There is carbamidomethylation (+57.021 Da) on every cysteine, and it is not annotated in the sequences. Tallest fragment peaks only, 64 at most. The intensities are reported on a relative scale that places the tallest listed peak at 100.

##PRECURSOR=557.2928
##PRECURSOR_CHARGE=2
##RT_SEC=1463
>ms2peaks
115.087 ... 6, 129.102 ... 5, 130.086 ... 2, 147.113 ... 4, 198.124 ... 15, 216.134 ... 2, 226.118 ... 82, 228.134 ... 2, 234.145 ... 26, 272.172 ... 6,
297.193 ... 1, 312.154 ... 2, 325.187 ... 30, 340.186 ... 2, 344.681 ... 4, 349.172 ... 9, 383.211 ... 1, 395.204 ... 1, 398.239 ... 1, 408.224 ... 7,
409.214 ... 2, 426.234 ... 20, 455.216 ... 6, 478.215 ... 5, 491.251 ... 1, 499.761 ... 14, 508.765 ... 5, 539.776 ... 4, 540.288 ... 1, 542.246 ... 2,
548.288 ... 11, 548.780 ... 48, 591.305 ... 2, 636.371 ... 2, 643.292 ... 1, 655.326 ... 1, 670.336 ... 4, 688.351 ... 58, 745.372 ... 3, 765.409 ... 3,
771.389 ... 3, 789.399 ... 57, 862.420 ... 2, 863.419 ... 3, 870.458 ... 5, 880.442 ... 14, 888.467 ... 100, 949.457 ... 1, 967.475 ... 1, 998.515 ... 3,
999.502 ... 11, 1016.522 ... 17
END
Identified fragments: y_1 = 147.113 | y_2 = 234.145 | y_3 = 349.172 | y_4 = 478.215 | y_6 = 688.351 | y_6^2 = 344.681 | y_7 = 789.399 | y_7^2 = 395.204 | y_8 = 888.467 | y_9 = 1016.522 | y_9^2 = 508.765 | b_2 = 226.118 | b_3 = 325.187 | b_4 = 426.234 | b_6 = 636.371 | b_7 = 765.409 | b_8 = 880.442 | b_9 = 967.475 | y_1-H2O = 129.102 | y_1-NH3 = 130.086 | y_2-H2O = 216.134 | y_6-H2O = 670.336 | y_7-H2O = 771.389 | y_8-H2O = 870.458 | y_9-H2O = 998.515 | y_9-NH3 = 999.502 | y_9-H2O^2 = 499.761 | b_4-H2O = 408.224 | b_8-NH3 = 863.419 | b_9-H2O = 949.457 | a_2 = 198.124 | a_3 = 297.193 | a_4 = 398.239 | precursor-H2O^2 = 548.288 | precursor-NH3^2 = 548.780 | internal-QV = 228.134 | internal-PLE = 340.186 | internal-PLED = 455.216 | internal-PLEDS = 542.246
Candidate: PQVTPLEDSK
Confidence in the match: 99%
Modifications: none; Formula: C48H80N12O18; Measured neutral mass: 1112.571 Da; Stretches of unproven order: P5-L6

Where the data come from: Recorded for this sample: run type: standard. Fragmentation method: HCD. These are synthetic peptides, not a digest.